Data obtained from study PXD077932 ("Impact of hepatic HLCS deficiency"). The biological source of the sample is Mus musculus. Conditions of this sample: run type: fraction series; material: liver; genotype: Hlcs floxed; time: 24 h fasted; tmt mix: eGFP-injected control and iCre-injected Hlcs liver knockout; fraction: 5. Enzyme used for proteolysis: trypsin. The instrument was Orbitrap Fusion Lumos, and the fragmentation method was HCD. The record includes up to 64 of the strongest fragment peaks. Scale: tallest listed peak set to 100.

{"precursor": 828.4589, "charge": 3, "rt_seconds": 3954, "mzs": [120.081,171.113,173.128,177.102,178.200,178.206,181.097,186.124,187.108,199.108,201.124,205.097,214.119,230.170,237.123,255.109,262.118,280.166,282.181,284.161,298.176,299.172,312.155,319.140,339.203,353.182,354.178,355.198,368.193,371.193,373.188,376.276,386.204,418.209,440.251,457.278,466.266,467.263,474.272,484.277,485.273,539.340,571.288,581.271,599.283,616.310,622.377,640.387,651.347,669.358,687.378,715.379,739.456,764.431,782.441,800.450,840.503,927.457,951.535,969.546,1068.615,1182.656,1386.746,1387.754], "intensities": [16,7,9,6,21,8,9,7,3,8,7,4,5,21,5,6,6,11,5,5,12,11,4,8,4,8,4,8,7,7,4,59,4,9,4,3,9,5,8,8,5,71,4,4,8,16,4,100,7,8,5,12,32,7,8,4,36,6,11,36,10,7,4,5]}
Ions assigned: [(376.28, "y1 +K(+229.16)"), (539.34, "y2 +Y"), (640.39, "y3 +T"), (739.46, "y4 +V"), (840.50, "y5 +T"), (969.55, "y6 +E"), (1068.62, "y7 +V"), (1182.66, "y8 +N"), (1386.75, "y10 +GF"), (171.11, "b2 +LG"), (299.17, "b3 +Q"), (386.20, "b4 +S"), (485.27, "b5 +V"), (800.45, "b8 +TTI"), (622.38, "y3-H2O"), (951.54, "y6-H2O"), (368.19, "b4-H2O"), (467.26, "b5-H2O"), (669.36, "b7-H2O"), (782.44, "b8-H2O"), (457.28, "a5"), (173.13, "int(VT-CO)"), (177.10, "int(GF-CO)"), (181.10, "int(PT-H2O)"), (186.12, "int(NV-CO)"), (187.11, "int(SV)"), (199.11, "int(PT)"), (201.12, "int(VT)"), (205.10, "int(GF)"), (214.12, "int(NV)"), (262.12, "int(FN)"), (280.17, "int(PTV-H2O)"), (298.18, "int(PTV)"), (319.14, "int(GFN)"), (355.20, "int(PTVG)"), (418.21, "int(VGFN)"), (616.31, "int(PTVGFN)"), (120.08, "imm(F)"), (230.17, "cleaved tag"), (1387.75, "y10 iso1")]
Call: LGQSVTTIPTVGFNVETVTYK(+229.16)
Assignment confidence: 0.99
Modifications: a TMT 6/10/11-plex tag on K21; Matched intensity: 79%; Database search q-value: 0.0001; Protein: ADP-ribosylation factor 6 (Arf6, P62331); Position in protein: 35-55; Taxon: Mus musculus; Measured neutral mass: 2482.355 Da